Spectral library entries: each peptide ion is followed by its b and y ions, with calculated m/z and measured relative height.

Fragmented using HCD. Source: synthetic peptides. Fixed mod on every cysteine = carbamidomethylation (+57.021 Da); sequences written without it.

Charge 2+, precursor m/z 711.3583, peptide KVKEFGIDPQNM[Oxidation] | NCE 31
"166.053","210" <y1>
"228.171","100" <b2>
"280.096","630" <y2>
"356.266","70" <b3>
"408.155","60" <y3>
"485.308","90" <b4>
"505.208","1000" <y4>
"571.814","60" <b10 2+>
"597.777","40" <y10 2+>
"628.835","100" <b11 2+>
"632.377","120" <b5>
"647.311","140" <y11 2+>
"802.482","320" <b7>
"917.509","910" <b8>
"937.408","60" <y8>
"1142.620","270" <b10>
"1194.546","210" <y10>
"1256.663","60" <b11>

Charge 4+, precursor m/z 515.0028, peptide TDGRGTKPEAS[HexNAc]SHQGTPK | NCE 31
"147.113","130" <y1>
"217.082","60" <b2>
"244.166","1000" <y2>
"334.180","60" <y6 2+>
"345.213","40" <y3>
"358.688","50" <b7 2+>
"402.235","130" <y4>
"447.881","120" <y11 3+>
"471.736","50" <b9 2+>
"507.254","230" <b10 2+>
"530.293","230" <y5>
"588.274","130" <b6>
"605.282","150" <b16 3+>
"667.352","70" <y6>
"671.318","80" <y11 2+>
"716.369","540" <b7>
"754.384","150" <y7>

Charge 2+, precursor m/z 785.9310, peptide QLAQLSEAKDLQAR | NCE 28
"175.119","90" <y1>
"242.150","270" <b2>
"246.156","40" <y2>
"313.187","370" <b3>
"374.215","70" <y3>
"441.246","170" <b4>
"487.299","360" <y4>
"509.270","40" <y9 2+>
"554.330","80" <b5>
"565.812","100" <y10 2+>
"602.326","240" <y5>
"629.841","200" <y11 2+>
"641.362","20" <b6>
"665.360","690" <y12 2+>
"721.902","210" <y13 2+>
"730.421","210" <y6>
"770.404","40" <b7>
"801.458","350" <y7>
"841.441","40" <b8>
"930.500","260" <y8>
"969.536","30" <b9>
"1017.532","1000" <y9>
"1084.563","100" <b10>
"1130.616","530" <y10>
"1258.675","290" <y11>
"1329.712","420" <y12>

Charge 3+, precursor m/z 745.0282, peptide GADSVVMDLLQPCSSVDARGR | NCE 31
"129.066","80" <b2>
"175.119","60" <y1>
"244.093","60" <b3>
"331.125","90" <b4>
"430.193","80" <b5>
"459.279","130" <y4>
"529.262","30" <b6>
"552.764","200" <y10 2+>
"616.794","100" <y11 2+>
"660.302","20" <b7>
"673.336","130" <y12 2+>
"729.878","280" <y13 2+>
"760.406","10" <y7>
"787.391","290" <y14 2+>
"847.438","20" <y8>
"852.911","640" <y15 2+>
"902.446","1000" <y16 2+>
"951.980","130" <y17 2+>
"995.496","110" <y18 2+>
"1053.009","50" <y19 2+>
"1088.528","20" <y20 2+>
"1104.521","50" <y10>

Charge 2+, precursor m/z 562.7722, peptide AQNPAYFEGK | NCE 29
"147.113","140" <y1>
"200.103","730" <b2>
"204.134","130" <y2>
"314.146","170" <b3>
"333.177","40" <y3>
"406.203","120" <y7 2+>
"463.224","40" <y8 2+>
"480.245","180" <y4>
"643.309","150" <y5>
"714.346","110" <y6>
"811.398","1000" <y7>
"925.441","880" <y8>

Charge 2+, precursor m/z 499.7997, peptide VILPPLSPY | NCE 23
"182.081","40" <y1>
"213.160","310" <b2>
"279.134","1000" <y2>
"326.244","120" <b3>
"366.166","220" <y3>
"423.297","20" <b4>
"576.303","40" <y5>
"633.433","120" <b6>
"673.356","370" <y6>
"720.465","550" <b7>
"786.440","220" <y7>

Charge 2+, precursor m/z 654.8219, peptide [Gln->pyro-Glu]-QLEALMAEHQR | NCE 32
"175.119","190" <y1>
"225.123","200" <b2>
"303.178","100" <y2>
"320.662","40" <y5 2+>
"354.166","780" <b3>
"386.182","160" <y6 2+>
"425.203","870" <b4>
"440.236","300" <y3>
"442.724","130" <y7 2+>
"478.243","140" <y8 2+>
"538.287","300" <b5>
"569.279","360" <y4>
"640.316","800" <y5>
"669.328","60" <b6>
"771.357","1000" <y6>
"884.441","420" <y7>
"955.478","140" <y8>

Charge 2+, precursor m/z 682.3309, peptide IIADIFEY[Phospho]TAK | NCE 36
"147.113","130" <y1>
"218.150","120" <y2>
"227.175","1000" <b2>
"298.213","100" <b3>
"319.198","300" <y3>
"413.239","310" <b4>
"562.227","650" <y4>
"691.270","470" <y5>
"838.338","990" <y6>
"951.422","410" <y7>
"1066.449","330" <y8>
"1137.486","970" <y9>
"1250.570","80" <y10>

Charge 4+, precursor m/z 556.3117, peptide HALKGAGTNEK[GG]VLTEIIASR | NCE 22
"175.119","20" <y1>
"209.103","40" <b2>
"223.640","110" <y4 2+>
"262.151","120" <y2>
"280.182","100" <y5 2+>
"322.187","30" <b3>
"333.188","540" <y3>
"344.703","30" <y6 2+>
"395.227","220" <y7 2+>
"407.883","80" <b11 3+>
"440.905","320" <b12 3+>
"446.272","1000" <y4>
"451.769","70" <y8 2+>
"478.600","790" <b13 3+>
"490.251","80" <b10 2+>
"512.283","470" <b14 3+>
"555.297","790" <b15 3+>
"559.356","670" <y5>
"592.992","740" <b16 3+>
"611.320","220" <b11 2+>
"630.686","280" <b17 3+>
"654.365","120" <b18 3+>
"660.855","420" <b12 2+>
"688.399","540" <y6>
"695.727","80" <y19 3+>
"717.397","350" <b13 2+>
"767.920","120" <b14 2+>
"789.446","630" <y7>
"832.442","260" <b15 2+>
"888.984","160" <b16 2+>
"902.531","230" <y8>

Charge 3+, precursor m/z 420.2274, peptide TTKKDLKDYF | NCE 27
"166.086","1000" <y1>
"203.103","110" <b2>
"230.150","100" <b4 2+>
"287.663","120" <b5 2+>
"329.150","120" <y2>
"408.253","80" <b7 2+>
"459.293","30" <b4>
"464.742","30" <y7 2+>
"465.766","240" <b8 2+>
"528.790","340" <y8 2+>
"547.298","600" <b9 2+>
"572.271","140" <y4>
"574.320","80" <b5>
"579.314","620" <y9 2+>
"685.356","120" <y5>
"687.404","40" <b6>
"800.383","80" <y6>
"815.499","30" <b7>
"928.477","130" <y7>
"930.525","20" <b8>

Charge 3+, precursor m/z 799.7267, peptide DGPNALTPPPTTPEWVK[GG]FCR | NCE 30
"175.119","20" <y1>
"335.150","20" <y2>
"384.151","30" <b4>
"455.188","130" <b5>
"482.218","50" <y3>
"568.273","70" <b6>
"618.303","150" <y8 2+>
"668.827","30" <y9 2+>
"669.320","100" <b7>
"724.356","80" <y4>
"767.877","70" <y11 2+>
"816.404","540" <y12 2+>
"823.424","70" <y5>
"864.930","1000" <y13 2+>
"915.454","130" <y14 2+>
"1009.504","70" <y6>
"1138.546","20" <y7>
"1235.599","140" <y8>
"1336.647","20" <y9>
"1437.694","10" <y10>
"1534.747","50" <y11>
"1631.800","40" <y12>

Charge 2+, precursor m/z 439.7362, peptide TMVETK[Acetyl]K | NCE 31
"147.113","140" <y1>
"233.095","390" <b2>
"317.218","260" <y2>
"323.692","20" <y5 2+>
"418.266","430" <y3>
"547.309","390" <y4>
"646.377","1000" <y5>
"777.417","90" <y6>

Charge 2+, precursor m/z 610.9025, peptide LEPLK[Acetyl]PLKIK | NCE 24
"147.113","20" <y1>
"243.134","90" <b2>
"489.839","1000" <y8 2+>
"554.360","20" <y9 2+>
"598.429","60" <y5>
"623.376","20" <b5>
"768.534","30" <y6>
"978.671","180" <y8>